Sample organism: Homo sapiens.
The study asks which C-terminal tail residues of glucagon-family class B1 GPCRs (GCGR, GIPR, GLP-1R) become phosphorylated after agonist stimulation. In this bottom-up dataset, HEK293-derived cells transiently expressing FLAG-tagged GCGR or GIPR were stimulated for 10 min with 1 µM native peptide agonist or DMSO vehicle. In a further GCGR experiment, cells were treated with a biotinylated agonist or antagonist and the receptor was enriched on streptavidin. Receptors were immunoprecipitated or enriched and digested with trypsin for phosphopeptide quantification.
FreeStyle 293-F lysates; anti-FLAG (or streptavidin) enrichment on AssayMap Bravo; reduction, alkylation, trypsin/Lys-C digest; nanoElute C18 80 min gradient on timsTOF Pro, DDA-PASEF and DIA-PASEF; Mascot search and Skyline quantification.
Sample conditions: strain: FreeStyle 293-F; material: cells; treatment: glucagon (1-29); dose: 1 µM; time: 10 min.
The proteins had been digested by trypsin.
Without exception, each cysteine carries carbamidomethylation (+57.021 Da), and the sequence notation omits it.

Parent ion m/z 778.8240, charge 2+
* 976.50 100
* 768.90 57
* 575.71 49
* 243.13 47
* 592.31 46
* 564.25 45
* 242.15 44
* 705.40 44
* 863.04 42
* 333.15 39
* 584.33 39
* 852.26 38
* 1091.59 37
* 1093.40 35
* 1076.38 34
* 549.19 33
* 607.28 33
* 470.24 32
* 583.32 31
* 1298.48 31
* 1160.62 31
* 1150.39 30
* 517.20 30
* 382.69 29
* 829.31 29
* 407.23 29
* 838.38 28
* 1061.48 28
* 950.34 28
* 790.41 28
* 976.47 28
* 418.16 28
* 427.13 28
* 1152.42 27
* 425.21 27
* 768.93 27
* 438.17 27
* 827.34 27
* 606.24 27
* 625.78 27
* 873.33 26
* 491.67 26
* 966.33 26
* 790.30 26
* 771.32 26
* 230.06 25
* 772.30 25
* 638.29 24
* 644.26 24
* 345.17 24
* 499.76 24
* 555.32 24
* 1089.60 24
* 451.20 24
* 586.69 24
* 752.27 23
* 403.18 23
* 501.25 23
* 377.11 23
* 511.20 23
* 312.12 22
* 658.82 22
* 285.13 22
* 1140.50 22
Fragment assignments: y3 +FQL (407.23), y5 +QG (592.31), y6 +L (705.40), y9 +CDC (1140.50), b7 (852.26), b9 +LQ (1093.40), y2-NH3 (243.13), b3-H2O (312.12), b9-NH3 (1076.38)
Top hit: EAESCDCLQGFQL
Reliability: 80%